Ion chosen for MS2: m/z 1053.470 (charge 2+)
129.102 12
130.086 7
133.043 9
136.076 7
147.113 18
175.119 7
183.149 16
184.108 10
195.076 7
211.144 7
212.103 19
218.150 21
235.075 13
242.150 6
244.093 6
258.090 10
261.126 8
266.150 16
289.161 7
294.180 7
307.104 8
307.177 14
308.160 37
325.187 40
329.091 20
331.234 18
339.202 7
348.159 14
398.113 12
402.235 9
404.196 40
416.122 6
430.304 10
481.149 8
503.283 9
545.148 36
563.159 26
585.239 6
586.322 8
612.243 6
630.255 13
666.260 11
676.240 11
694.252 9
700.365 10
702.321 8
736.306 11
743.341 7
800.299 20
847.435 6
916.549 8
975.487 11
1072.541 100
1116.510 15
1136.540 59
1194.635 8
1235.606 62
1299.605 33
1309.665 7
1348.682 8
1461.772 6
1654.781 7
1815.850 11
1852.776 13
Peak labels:
| m/z | ion |
|---|---|
| 1072.541 | y11-CH4SO+ |
| 1235.606 | y12-CH4SO+ |
| 1136.540 | y11+ |
| 1299.605 | y12+ |
| 563.159 | b5-H2O+ |
| 329.091 | b3-H2O+ |
| 147.113 | y1+ |
| 348.159 | int(SM[Oxidation]L) |
| 630.255 | b6-CH4SO+ |
| 129.102 | y1-H2O+ |
| 975.487 | y10-CH4SO+ |
| 676.240 | b6-H2O+ |
| 666.260 | a6+ |
| 700.365 | y7-CH4SO+ |
| 503.283 | y5+ |
| 402.235 | y4+ |
| 694.252 | b6+ |
| 133.043 | imm(C(cam)) |
| 1348.682 | y13-CH4SO+ |
| 586.322 | y6-CH4SO+ |
| 136.076 | imm(Y) |
| 130.086 | y1-NH3+ |
| 743.341 | b7-CH4SO+ |
| 847.435 | y8-CH4SO+ |
| 416.122 | b4-H2O+ |
| 1461.772 | y14-CH4SO+ |
First choice: EGC[Carbamidomethyl]SM[Oxidation]LIYPGAFNM[Oxidation]TTGPK
Chance of being right: 90%
Modified residues: carbamidomethylation on C3, oxidation on M5 and oxidation on M14; Formula: C90H140N22O30S3; Share of listed intensity explained: 49%; Cleavages seen: 6 of 18; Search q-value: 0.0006; Protein match: omega-amidase (LOC118274306, A0A9R0DC94)

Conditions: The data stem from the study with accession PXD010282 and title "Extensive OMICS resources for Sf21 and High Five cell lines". Species in the dataset: Spodoptera frugiperda and Trichoplusia ni. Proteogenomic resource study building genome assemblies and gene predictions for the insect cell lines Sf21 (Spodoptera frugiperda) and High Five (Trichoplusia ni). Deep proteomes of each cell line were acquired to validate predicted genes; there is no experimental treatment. Sample conditions: strain: Sf21; material: cells; extract: tryptic peptides, high pH reversed-phase prefractionated; method: MaxQuant Andromeda peak list, HCD FTMS. For digestion, trypsin was used. The peak lists were processed by MaxQuant, which moves fragments of known charge to their 1+ m/z.